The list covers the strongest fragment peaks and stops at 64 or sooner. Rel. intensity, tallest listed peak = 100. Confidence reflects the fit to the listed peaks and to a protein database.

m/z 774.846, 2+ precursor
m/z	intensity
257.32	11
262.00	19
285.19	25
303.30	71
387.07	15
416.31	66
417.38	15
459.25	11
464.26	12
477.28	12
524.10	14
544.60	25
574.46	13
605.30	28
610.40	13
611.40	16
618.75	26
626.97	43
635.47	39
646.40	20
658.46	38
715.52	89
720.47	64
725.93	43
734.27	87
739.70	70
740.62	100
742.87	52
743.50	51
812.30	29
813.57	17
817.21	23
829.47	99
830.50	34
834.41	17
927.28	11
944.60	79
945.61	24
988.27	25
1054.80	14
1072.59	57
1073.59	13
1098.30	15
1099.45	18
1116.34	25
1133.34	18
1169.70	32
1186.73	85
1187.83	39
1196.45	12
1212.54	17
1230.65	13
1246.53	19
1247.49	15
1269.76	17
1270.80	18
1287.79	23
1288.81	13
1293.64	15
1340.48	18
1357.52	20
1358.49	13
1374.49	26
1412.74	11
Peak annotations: y2 (303.30); y3 (416.31); y5 (658.46); y6 (715.52); y7 (829.47); y8 (944.60); y9 (1072.59); y10 (1186.73); y11 (1287.79); b4 (477.28); b5 (605.30); b6 (720.47); b7 (834.41); b11 (1246.53); y2-H2O (285.19); b4-H2O (459.25); y3 isotope (417.38); y7 isotope (830.50); y8 isotope (945.61); y9 isotope (1073.59); y10 isotope (1187.83); b11 isotope (1247.49); y11 isotope (1288.81)
Assignment: M(+15.99)NTNQDNGNQLQR
Certainty: secure
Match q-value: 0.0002 | Protein match: Amino-acid permease RocE (rocE, P39137) | Position in protein: 1-13 | Organism: Bacillus subtilis

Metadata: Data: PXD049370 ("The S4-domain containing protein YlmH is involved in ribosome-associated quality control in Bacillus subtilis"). The analysed material came from Bacillus subtilis subsp. subtilis str. 168. The proteins were cleaved with trypsin. Note that the instrument was Q Exactive Plus. Fragment masses are of low resolution, good to about 0.5 m/z.